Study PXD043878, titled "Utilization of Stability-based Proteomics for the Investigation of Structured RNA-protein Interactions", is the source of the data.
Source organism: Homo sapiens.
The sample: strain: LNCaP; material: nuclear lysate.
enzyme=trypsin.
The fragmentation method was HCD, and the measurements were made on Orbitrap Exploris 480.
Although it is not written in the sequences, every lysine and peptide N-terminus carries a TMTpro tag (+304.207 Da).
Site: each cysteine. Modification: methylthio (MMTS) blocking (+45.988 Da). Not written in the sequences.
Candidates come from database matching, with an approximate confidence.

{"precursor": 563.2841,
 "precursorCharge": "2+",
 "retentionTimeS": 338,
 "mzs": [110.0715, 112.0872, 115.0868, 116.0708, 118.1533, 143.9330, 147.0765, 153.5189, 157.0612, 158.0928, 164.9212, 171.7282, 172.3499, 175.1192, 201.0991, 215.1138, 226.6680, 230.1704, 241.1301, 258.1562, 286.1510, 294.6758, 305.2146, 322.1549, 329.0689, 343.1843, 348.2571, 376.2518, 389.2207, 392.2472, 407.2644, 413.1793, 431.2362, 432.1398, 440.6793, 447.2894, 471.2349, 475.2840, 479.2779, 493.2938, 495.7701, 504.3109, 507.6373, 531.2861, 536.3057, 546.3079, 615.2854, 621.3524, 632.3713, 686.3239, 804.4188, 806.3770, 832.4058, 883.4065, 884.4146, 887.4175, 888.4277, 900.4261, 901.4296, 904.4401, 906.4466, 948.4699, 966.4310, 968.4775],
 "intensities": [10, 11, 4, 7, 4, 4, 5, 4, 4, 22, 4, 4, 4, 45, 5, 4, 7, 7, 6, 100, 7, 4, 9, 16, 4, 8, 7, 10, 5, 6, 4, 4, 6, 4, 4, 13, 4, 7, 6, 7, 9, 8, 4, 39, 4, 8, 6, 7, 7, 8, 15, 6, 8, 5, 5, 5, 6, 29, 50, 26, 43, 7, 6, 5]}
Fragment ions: y2-CH4SO at 258.1562, y1 at 175.1192, precursor-CH4SO++ at 531.2861, y1-NH3 at 158.0928, y2 at 322.1549, b6 at 804.4188, b2 at 447.2894, imm R-NH3 at 112.0872, b1 at 376.2518, tag ion at 305.2146, b3 at 504.3109, y7-CH4SO at 686.3239, b4 at 632.3713, a1 at 348.2571, y6-CH4SO at 615.2854
Candidate: AAGQGDM[Oxidation]R (0.99)
Monoisotopic mass: 1124.5569 Da; Error: -2.9 ppm; Matched intensity: 44%; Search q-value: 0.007; From protein: High mobility group nucleosome-binding domain-containing protein 5 (HMGN5, P82970); Measured neutral mass: 1124.554 Da; Order not fixed by the main ion series: G5-D6